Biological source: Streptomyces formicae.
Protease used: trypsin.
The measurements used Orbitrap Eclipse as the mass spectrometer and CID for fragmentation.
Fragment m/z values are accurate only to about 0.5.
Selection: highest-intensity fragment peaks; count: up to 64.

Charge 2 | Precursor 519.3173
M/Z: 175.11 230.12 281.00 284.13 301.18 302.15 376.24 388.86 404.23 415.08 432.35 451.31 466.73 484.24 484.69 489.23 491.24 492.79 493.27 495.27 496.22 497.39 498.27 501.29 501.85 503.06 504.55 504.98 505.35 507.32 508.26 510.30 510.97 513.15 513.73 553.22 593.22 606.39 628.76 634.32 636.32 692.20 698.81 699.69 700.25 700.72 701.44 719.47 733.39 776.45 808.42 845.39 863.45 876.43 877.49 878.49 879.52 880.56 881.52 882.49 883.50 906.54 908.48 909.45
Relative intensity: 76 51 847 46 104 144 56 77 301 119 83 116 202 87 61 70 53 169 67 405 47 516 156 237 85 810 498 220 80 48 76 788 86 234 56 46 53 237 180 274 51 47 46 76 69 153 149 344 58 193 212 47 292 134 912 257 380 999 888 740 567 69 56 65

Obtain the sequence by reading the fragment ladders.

The precursor at m/z 519.3173, charge 2+, has a neutral mass of 1036.620 Da.

y series from the C-terminal end, starting value H2O + H+ (19.018):
y1 175.11: +156.09 = R
y(n) 432.35: +257.24 = tentatively A + W, or C(+57.02) + P, or E + Q, or R + T, order unknown
y(n) 634.32: +201.97 = tentatively A + M, or D + S, or T + T, order unknown
The last y ion falls 403.31 short of MH+, which corresponds to V with the terminal +304.21

b ions: N-terminus first, starting mass one proton (1.007):
b1 404.23: +403.22 = V with the terminal +304.21
b3 606.39: +202.16 = tentatively A + M, or D + S, or T + T, order unknown
b4 719.47: +113.08 = L/I
b5 776.45: +56.98 = G
b6 863.45: +87.00 = S
Subtract the last b ion from the whole peptide (MH+, less water): 156.17 = R

Partial sequence: [+304.2071]-V[gap 202.16]LGSR. Any L could be I.

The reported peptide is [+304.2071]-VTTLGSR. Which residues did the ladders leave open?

TT accounts for the 202.16 gap (calc. 202.095).
The whole peptide comes to 1036.620 Da, against 1036.620 measured.

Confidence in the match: near certain, 99%
Matched peaks: y1 (175.11) | y3-18 (301.18) | y3-17 (302.15) | a1 (376.24) | b1 (404.23) | y4 (432.35) | precursor-18(2+) (510.30) | b3 (606.39) | y6 (634.32) | b4-18 (701.44) | b4 (719.47) | b5 (776.45) | b6-18 (845.39) | b6 (863.45)